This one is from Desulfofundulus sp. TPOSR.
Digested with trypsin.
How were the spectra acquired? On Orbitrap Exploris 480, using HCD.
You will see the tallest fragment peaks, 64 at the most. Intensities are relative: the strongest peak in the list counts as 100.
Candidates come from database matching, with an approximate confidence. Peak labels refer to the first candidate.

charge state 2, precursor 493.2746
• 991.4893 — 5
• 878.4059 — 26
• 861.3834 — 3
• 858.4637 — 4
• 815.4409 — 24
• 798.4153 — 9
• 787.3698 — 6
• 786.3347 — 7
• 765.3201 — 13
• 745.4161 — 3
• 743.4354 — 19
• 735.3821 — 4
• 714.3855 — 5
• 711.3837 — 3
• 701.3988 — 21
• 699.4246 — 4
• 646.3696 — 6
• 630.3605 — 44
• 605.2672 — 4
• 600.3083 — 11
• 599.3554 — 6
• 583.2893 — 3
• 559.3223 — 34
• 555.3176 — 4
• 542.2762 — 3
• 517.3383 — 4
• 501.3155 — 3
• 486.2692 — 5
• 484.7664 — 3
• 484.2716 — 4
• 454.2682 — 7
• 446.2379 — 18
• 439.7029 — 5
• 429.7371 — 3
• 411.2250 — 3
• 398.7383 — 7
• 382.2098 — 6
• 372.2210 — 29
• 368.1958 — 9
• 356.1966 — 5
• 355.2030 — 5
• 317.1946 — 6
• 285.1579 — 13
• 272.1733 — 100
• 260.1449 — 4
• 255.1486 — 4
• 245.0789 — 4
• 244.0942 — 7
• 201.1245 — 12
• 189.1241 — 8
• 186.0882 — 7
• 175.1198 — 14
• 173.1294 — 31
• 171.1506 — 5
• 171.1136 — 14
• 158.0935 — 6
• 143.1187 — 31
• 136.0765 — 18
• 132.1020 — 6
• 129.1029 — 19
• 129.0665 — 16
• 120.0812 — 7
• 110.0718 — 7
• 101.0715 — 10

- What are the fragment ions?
  175.1198,y1
317.1946,y3
446.2379,y4
559.3223,y5
630.3605,y6
701.3988,y7
815.4409,y8
171.1136,b2
285.1579,b3
356.1966,b4
158.0935,y1-NH3
798.4153,y8-NH3
143.1187,a2
484.2716,prec-H2O++
484.7664,prec-NH3++

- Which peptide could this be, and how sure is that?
  GLNAAIEAAR (prob. 90%)